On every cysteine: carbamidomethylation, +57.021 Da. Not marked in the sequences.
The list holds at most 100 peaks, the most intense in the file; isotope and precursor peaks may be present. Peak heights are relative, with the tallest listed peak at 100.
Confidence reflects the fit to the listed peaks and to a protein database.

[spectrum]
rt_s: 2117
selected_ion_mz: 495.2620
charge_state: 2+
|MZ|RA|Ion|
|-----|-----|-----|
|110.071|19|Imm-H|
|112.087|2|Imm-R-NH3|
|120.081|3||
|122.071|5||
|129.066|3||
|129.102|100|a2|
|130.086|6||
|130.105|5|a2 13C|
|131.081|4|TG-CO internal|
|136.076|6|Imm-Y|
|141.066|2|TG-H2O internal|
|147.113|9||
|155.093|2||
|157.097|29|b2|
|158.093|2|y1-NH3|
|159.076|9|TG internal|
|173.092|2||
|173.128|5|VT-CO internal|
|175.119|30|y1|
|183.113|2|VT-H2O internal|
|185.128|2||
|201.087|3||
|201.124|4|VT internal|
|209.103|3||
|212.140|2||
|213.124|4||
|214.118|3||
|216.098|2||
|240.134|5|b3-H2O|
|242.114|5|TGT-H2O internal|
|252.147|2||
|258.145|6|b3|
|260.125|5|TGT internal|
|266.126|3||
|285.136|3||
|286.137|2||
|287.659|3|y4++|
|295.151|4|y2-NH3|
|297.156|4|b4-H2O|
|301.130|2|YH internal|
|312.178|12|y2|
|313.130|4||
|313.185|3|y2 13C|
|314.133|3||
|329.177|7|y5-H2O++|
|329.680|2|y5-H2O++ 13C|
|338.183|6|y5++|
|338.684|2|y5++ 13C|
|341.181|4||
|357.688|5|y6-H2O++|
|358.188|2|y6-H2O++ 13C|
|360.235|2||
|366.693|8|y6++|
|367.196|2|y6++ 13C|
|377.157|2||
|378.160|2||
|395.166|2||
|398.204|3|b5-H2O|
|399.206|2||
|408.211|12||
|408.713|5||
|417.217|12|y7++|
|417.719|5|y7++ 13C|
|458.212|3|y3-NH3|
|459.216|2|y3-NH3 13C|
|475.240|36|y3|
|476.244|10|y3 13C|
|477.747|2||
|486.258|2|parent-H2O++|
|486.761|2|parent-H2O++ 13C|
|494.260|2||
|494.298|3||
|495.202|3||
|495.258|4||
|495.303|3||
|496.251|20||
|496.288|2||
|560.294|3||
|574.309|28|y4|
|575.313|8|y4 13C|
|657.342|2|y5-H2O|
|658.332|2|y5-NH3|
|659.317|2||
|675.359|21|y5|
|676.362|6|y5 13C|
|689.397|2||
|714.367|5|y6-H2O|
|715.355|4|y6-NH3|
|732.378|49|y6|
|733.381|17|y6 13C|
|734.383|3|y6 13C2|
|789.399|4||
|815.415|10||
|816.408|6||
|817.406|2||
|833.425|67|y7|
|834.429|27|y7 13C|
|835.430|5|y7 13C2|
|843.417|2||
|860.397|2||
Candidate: GVTGTVYHR
Confidence in the match: firm
Molecular formula: C43H68N14O13; Monoisotopic mass: 988.5090 Da

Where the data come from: enzyme=trypsin. Fragmentation by HCD; spectra measured on Orbitrap Exploris 480.